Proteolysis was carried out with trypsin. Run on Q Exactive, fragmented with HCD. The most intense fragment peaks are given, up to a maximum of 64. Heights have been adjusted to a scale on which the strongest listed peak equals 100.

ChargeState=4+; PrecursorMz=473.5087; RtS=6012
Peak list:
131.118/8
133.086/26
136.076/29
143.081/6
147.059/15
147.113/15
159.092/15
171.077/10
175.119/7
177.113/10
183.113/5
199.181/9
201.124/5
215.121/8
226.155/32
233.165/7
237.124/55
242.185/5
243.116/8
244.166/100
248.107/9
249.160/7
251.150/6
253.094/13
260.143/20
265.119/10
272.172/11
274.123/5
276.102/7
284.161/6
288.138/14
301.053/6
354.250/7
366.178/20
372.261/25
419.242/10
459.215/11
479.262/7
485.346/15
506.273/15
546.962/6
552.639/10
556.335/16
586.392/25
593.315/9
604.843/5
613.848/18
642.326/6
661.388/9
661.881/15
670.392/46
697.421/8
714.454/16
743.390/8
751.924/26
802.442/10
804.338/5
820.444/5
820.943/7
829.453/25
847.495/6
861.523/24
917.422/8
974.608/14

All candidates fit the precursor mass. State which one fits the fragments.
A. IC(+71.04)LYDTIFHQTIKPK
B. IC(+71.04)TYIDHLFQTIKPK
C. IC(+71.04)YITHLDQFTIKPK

Choice B, IC(+71.04)TYIDHLFQTIKPK. Number of matched b and y ions: 10 for A, 17 for B and 10 for C.

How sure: 90%
Identified fragments: 147.11 -> y1, 244.17 -> y2, 372.26 -> y3, 485.35 -> y4, 586.39 -> y5, 714.45 -> y6, 861.52 -> y7, 974.61 -> y8, 556.34 -> y9++, 613.85 -> y10++, 670.39 -> y11++, 751.92 -> y12++, 802.44 -> y13++, 593.32 -> y14+++, 288.14 -> b2, 917.42 -> b7, 459.22 -> b7++, 226.16 -> y2-H2O, 354.25 -> y3-H2O, 697.42 -> y6-NH3, 604.84 -> y10-H2O++, 661.39 -> y11-H2O++, 661.88 -> y11-NH3++, 260.14 -> a2, 237.12 -> internal TY-CO, 242.19 -> internal IK, 248.11 -> internal C(+71.04)T-CO, 251.15 -> internal HL, 253.09 -> internal DH, 265.12 -> internal TY, 276.10 -> internal C(+71.04)T, 366.18 -> internal IDH, 479.26 -> internal IDHL, 136.08 -> immonium Y